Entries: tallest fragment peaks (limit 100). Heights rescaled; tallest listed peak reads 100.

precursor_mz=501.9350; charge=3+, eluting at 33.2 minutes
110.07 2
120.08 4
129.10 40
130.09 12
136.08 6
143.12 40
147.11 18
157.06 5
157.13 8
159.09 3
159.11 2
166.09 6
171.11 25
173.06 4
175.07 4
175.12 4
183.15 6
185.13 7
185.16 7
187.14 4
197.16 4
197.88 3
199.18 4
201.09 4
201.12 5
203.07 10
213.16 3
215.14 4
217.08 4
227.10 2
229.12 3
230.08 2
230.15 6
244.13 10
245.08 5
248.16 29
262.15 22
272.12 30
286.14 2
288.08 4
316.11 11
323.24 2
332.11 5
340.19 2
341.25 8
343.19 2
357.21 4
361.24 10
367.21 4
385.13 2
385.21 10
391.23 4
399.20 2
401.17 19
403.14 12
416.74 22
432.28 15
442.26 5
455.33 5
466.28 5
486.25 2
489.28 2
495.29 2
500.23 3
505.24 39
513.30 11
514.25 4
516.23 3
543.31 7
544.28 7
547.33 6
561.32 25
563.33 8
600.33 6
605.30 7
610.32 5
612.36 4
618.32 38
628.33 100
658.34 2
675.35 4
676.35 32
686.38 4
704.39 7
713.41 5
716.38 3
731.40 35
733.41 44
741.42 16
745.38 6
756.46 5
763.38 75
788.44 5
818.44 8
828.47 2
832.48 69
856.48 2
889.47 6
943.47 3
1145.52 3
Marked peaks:
147.11,y1 +K
248.16,y2 +T
361.24,y3 +I
432.28,y4 +A
561.32,y5 +E
676.35,y6 +D
763.38,y7 +S
341.25,b3 +KVI
513.30,b5 +GD
628.33,b6 +D
741.42,b7 +L
943.47,b9 +SD
129.10,y1-H2O
130.09,y1-NH3
230.15,y2-H2O
543.31,y5-H2O
658.34,y6-H2O
745.38,y7-H2O
1145.52,y11-H2O
323.24,b3-H2O
495.29,b5-H2O
610.32,b6-H2O
600.33,a6
286.14,int IGD
288.08,int GDD
316.11,int DEA
332.11,int SDE
385.21,int VIGD
401.17,int IGDD
403.14,int SDEA
Proposed peptides:
  KVIGDDLSDEAITK (99%)
Matched intensity: 44%
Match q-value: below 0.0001
Protein match: Citrate synthase (SMACR_02401, A0A8S8ZFM5)
Location: 322-335
Taxon: Sordaria macrospora
Precursor neutral mass: 1502.783 Da
Order taken from the database: K1-I3, G4-D5

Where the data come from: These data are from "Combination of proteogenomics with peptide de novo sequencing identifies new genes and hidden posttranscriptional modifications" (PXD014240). Species: Sordaria macrospora. Experimental condition: strain: R19027 (wild type); genotype: wild type; genome: PRJNA391581; material: mycelium; time: 7 days; medium: BMM liquid medium; method: trypsin digestion, pH 8. The protein sample was treated with trypsin for digestion.